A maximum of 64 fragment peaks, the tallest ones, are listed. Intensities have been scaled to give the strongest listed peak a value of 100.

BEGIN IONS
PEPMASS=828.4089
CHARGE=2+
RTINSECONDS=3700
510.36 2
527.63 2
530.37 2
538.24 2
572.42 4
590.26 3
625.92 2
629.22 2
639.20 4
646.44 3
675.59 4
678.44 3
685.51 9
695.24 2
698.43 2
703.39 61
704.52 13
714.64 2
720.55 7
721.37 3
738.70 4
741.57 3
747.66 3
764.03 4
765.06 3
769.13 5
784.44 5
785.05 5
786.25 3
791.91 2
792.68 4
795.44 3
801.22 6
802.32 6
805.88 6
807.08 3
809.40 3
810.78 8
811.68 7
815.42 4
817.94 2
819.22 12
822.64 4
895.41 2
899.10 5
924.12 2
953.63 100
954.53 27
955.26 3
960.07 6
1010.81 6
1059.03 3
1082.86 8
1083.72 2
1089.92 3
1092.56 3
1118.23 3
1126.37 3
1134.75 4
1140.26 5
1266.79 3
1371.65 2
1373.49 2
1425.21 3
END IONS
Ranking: {"LM[Oxidation]EALEPPLEEQQI": 0.85}
Modifications: oxidation on M2
Chemical formula: C72H118N16O26S
Precursor mass error: -5.5 ppm
Intensity explained: 55%
Cleavages seen: 3 of 13
Source protein: Chromosome alignment-maintaining phosphoprotein 1 (CHAMP1, Q96JM3)
Protein positions: 799-812
Organism: Homo sapiens
Neutral mass: 1654.803 Da
Order not shown by the fragments: L1-E3, A4-E6, P7-L9, E10-I14
Interpreted peaks:
* 646.44 = y5
* 675.59 = a6
* 685.51 = b6-H2O
* 703.39 = b6
* 704.52 = b6 M+1
* 741.57 = y6-H2O
* 819.22 = prec-H2O++
* 953.63 = y8
* 954.53 = y8 M+1
* 1010.81 = b9
* 1266.79 = y11

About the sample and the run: Sample source (organism): Homo sapiens. Protein digestion was performed with trypsin. Measured on LTQ Orbitrap Velos (CID). Fragment masses are of low resolution, good to about 0.5 m/z.